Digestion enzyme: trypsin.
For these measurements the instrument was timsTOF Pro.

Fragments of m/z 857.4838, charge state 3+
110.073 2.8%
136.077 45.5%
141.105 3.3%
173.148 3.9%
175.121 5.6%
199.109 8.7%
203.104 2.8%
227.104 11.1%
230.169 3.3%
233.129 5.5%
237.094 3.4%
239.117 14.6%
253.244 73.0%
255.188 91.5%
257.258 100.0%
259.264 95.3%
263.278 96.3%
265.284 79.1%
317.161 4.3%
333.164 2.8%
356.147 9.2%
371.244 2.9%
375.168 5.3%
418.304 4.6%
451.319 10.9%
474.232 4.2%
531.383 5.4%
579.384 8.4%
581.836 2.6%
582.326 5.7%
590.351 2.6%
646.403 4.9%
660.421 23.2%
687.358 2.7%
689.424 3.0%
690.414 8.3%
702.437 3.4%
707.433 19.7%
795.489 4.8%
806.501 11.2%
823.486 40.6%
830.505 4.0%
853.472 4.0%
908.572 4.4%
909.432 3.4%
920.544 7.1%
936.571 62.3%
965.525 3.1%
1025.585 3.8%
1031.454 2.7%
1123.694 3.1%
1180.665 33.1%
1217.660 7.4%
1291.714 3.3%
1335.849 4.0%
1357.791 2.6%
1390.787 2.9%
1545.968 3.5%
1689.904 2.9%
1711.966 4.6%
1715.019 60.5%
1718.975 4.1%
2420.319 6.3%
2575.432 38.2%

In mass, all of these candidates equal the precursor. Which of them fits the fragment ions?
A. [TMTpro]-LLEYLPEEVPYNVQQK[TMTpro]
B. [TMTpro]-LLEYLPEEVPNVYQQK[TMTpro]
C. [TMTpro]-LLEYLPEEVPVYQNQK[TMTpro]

Choice A ([TMTpro]-LLEYLPEEVPYNVQQK[TMTpro]). The b and y ion matches total 13 for A, 11 for B and 10 for C.

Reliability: firm
Fragment assignments: 936.571 [b5+] | 136.077 [immonium Y] | 823.486 [b4+] | 1180.665 [y7+] | 660.421 [b3+] | 707.433 [y3+] | 806.501 [y4+] | 451.319 [y1+] | 356.147 [int PEE] | 579.384 [y2+] | 690.414 [y3-NH3+] | 920.544 [y5+] | 582.326 [y7-NH3++] | 531.383 [b2+] | 375.168 [int PYN] | 795.489 [a4+] | 418.304 [b1+] | 908.572 [a5+] | 474.232 [int VPYN] | 1291.714 [b8+] | 689.424 [y3-H2O+] | 1390.787 [b9+]